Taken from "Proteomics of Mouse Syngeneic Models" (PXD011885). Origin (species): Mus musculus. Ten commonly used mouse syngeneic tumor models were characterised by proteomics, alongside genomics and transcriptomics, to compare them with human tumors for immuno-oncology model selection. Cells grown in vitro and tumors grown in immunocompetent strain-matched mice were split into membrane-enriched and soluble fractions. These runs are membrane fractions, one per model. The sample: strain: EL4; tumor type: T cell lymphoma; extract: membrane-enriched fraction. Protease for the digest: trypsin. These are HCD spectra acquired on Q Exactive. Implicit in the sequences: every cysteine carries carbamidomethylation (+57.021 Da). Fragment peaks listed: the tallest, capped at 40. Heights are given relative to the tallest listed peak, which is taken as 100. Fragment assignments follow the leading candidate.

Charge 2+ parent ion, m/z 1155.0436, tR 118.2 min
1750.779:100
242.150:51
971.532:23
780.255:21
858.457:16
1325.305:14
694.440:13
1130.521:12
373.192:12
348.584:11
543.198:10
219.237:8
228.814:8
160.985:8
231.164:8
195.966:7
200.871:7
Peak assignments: 242.15: b2, 373.19: b3, 780.26: y6, 1750.78: y15
Proposed sequence: LQMSVPGILNPHEIPEEMCD
Estimated confidence: weak
Observed mass: 2308.073 Da